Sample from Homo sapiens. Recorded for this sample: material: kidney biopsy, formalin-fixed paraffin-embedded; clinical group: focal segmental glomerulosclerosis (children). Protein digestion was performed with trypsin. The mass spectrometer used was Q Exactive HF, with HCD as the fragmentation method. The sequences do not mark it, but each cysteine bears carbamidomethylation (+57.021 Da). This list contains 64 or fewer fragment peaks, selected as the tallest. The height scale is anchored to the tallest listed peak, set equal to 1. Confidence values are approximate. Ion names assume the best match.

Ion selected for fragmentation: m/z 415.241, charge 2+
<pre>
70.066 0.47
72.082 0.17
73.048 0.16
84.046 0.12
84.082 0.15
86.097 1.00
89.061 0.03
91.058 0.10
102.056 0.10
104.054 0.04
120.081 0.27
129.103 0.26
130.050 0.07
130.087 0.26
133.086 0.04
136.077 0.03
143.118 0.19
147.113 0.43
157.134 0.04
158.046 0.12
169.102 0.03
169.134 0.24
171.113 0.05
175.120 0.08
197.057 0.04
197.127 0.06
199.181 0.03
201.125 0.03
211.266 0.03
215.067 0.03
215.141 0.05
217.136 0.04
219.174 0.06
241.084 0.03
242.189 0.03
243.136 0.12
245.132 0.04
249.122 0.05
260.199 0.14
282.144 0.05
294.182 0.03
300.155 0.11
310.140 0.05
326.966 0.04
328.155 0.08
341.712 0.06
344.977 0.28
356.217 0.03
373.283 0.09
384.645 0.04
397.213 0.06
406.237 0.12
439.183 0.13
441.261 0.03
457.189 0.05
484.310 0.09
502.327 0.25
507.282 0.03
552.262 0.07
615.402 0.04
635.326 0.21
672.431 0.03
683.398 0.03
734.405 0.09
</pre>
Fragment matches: 84.05 -> Imm-E-H2O, 84.08 -> Imm-K-NH3, 86.10 -> Imm-L/I, 102.06 -> Imm-E, 129.10 -> y1-H2O, 130.05 -> a1, 130.09 -> y1-NH3, 143.12 -> GL-CO internal, 147.11 -> y1, 158.05 -> b1, 171.11 -> GL internal, 197.06 -> b2-H2O, 215.07 -> b2, 215.14 -> LE-CO internal, 242.19 -> y2-H2O, 243.14 -> LE internal, 260.20 -> y2, 300.16 -> a3, 310.14 -> b3-H2O, 328.16 -> b3, 356.22 -> LEL internal, 373.28 -> y3, 406.24 -> p-H2O++, 439.18 -> b4-H2O, 457.19 -> b4, 484.31 -> y4-H2O, 502.33 -> y4, 552.26 -> b5-H2O, 615.40 -> y5, 672.43 -> y6
Putative peptide: (+27.99)-EGLELLK (prob. 0.80); alternatively other (prob. 0.20)
Measured neutral mass: 828.467 Da